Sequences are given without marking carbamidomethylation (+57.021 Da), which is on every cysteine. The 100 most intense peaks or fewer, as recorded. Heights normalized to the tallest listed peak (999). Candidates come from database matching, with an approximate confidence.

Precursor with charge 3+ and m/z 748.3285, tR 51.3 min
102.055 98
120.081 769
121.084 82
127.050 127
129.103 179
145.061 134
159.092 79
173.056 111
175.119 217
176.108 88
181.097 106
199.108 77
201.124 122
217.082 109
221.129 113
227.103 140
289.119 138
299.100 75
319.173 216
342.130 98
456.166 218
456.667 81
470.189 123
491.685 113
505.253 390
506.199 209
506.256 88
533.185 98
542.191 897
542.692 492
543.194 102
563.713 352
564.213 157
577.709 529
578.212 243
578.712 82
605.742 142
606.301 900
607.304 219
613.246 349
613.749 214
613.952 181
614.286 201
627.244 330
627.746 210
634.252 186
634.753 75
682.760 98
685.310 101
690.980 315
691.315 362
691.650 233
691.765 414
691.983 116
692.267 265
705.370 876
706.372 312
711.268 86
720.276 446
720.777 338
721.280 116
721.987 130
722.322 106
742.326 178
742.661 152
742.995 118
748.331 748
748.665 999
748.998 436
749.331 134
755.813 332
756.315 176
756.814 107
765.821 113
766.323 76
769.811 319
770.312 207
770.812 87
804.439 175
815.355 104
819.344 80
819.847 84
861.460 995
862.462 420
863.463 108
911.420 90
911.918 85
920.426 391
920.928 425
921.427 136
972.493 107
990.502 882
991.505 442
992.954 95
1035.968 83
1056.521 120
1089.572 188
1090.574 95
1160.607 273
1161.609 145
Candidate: GDSGSPLVCGDAVEGVVTWGSR with a calcium ion in place of two protons (+37.947 Da) (unlocalised)
Reliability: good
Taxon: Mus musculus | Neutral mass: 2241.964 Da
Peaks accounted for:
imm. E	102.055
a2	145.061
imm. W	159.092
b2	173.056
y1	175.119
internal VT	201.124
b4-H2O	299.100
y3	319.173
y4	505.253
y4 13C	506.256
y5	606.301
y5 13C	607.304
y20+++	690.980
y20+++ 13C	691.315
y20+++ 13C2	691.650
y20+++ 13C3	691.983
y6	705.370
y6 13C	706.372
precursor-H2O+++	742.326
precursor-H2O+++ 13C	742.661
precursor-H2O+++ 13C2	742.995
precursor+++	748.331
precursor+++ 13C	748.665
precursor+++ 13C2	748.998
precursor+++ 13C3	749.331
y14++	765.821
y14++ 13C	766.323
y7	804.439
y15++	815.355
y8	861.460
y8 13C	862.462
y8 13C2	863.463
y17-H2O++	911.420
y17-H2O++ 13C	911.918
y17++	920.426
y17++ 13C	920.928
y17++ 13C2	921.427
y9-H2O	972.493
y9	990.502
y9 13C	991.505
y20++	1035.968
y10	1089.572
y10 13C	1090.574
y11	1160.607
y11 13C	1161.609

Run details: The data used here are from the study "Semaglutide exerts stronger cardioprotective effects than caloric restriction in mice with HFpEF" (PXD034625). Biological source: Mus musculus. Sample conditions: material: blood plasma. The peptides result from digestion with trypsin. Fragmentation = HCD.